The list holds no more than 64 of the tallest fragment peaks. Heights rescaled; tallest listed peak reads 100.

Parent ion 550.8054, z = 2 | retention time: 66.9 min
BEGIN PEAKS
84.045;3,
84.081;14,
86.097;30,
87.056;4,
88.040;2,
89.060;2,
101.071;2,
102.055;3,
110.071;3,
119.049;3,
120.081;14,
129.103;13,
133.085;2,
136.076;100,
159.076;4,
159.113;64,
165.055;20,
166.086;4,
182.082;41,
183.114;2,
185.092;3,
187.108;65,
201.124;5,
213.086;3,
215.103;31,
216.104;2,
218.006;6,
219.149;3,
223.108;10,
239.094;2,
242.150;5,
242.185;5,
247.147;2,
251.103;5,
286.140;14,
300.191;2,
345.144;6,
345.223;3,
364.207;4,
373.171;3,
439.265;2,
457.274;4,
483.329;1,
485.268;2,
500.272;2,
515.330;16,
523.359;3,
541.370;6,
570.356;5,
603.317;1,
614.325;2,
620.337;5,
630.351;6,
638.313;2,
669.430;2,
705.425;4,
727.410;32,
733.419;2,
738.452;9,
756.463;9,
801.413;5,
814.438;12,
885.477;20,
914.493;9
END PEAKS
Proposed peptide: SVIKIQSYY, probability 0.99
Precursor error: +4.4 ppm
Intensity explained: 60%
Cleavages seen: 6 of 8
From protein: Abnormal spindle-like microcephaly-associated protein (ASPM, Q8IZT6)
Fragment annotation: {"imm. Q-NH3": 84.045, "imm. K-NH3": 84.081, "imm. L/I": 86.097, "imm. Q": 101.071, "imm. Y": 136.076, "a2": 159.113, "y1": 182.082, "b2": 187.108, "int(SY-CO)": 223.108, "int(IQ)": 242.150, "int(IK)": 242.185, "int(SY)": 251.103, "b3": 300.191, "y2": 345.144, "int(KIQS)": 457.274, "int(IKIQ)": 483.329, "b5-H2O": 523.359, "b5": 541.370, "b6": 669.430, "b7-H2O": 738.452, "b7": 756.463, "y6": 801.413, "y7": 914.493}

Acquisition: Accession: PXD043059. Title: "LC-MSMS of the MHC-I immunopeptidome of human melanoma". The sample was sourced from Homo sapiens. Experimental condition: extract: MHC class I immunoprecipitated peptides. The peptides were analyzed without enzymatic digestion. What were the spectra measured on? orbitrap.